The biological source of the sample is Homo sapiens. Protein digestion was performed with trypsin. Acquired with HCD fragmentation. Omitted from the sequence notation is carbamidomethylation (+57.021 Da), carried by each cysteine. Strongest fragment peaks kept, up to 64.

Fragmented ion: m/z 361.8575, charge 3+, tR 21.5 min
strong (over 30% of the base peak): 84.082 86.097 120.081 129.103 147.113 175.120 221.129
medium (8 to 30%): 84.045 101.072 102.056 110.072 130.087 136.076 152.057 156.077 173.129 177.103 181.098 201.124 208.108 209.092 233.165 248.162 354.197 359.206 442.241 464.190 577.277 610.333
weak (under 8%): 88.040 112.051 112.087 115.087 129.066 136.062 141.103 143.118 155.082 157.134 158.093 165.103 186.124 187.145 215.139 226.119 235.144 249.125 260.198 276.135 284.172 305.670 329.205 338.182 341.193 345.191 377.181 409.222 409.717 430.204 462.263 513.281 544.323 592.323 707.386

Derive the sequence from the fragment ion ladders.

The precursor at m/z 361.8575 with charge 3+ has a neutral mass of 1082.551 Da.

y series, C-terminal end first, starting from the mass of water plus a proton (19.018):
y1 147.113: +128.095 = K
y2 284.172: +137.059 = H
y3 341.193: +57.021 = G
y4 442.241: +101.048 = T
y5 513.281: +71.040 = A
y6 610.333: +97.052 = P
y7 707.386: +97.053 = P
Gap from the last y ion to MH+: 376.17 = an open gap

The b ions, taken from the N-terminus, build up from a proton (1.007):
b2 249.125: +248.118 = a mass that would fit F + T
b3 377.181: +128.056 = Q

From these steps alone: <248.118>QPPATGHK.

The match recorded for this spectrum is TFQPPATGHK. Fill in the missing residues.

Gap 248.118 -> TF (248.116)
Peptide mass: 1082.551 Da (calculated).

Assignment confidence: secure, 99%
Fragment matches:
mz,ion
147.113,y1
284.172,y2
341.193,y3
442.241,y4
513.281,y5
610.333,y6
305.670,y6++
707.386,y7
354.197,y7++
249.125,b2
377.181,b3
129.103,y1-H2O
130.087,y1-NH3
592.323,y6-H2O
345.191,y7-H2O++
409.222,y8-H2O++
409.717,y8-NH3++
221.129,a2
84.045,imm(Q-NH3)
84.082,imm(K-NH3)
101.072,imm(Q)
110.072,imm(H)
120.081,imm(F)